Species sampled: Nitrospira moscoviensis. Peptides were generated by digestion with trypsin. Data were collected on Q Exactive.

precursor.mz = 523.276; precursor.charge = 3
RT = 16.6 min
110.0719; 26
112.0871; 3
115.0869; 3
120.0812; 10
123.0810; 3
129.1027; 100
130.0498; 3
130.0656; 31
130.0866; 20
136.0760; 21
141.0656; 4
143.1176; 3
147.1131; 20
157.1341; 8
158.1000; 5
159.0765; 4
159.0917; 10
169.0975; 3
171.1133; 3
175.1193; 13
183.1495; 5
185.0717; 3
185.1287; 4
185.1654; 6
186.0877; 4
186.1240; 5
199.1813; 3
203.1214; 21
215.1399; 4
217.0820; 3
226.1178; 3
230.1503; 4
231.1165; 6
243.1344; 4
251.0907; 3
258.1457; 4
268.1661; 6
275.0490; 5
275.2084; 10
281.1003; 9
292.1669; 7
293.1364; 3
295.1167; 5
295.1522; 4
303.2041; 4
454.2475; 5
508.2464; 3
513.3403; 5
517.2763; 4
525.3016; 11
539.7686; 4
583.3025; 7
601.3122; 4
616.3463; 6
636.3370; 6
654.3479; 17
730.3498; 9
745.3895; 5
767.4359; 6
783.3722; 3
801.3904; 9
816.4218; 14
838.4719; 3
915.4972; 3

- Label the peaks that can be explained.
  y1 +K at 147.1131, y2 +K at 275.2084, y4 +SY at 525.3016, y5 +E at 654.3479, y6 +I at 767.4359, y7 +A at 838.4719, b2 +KG at 186.1240, b5 +QWT at 601.3122, b6 +E at 730.3498, b7 +A at 801.3904, y1-H2O at 129.1027, y1-NH3 at 130.0866, y5-H2O at 636.3370, b2-NH3 at 169.0975, b5-H2O at 583.3025, b7-H2O at 783.3722, precursor-H2O³⁺ at 517.2763, Y immonium at 136.0760, W immonium at 159.0917

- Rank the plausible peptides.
  - KGQWTEAIESYKK | 0.99

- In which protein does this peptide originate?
  Tetratricopeptide repeat protein (NITMOv2_0946, A0A0K2G8W4), residues 136 to 148.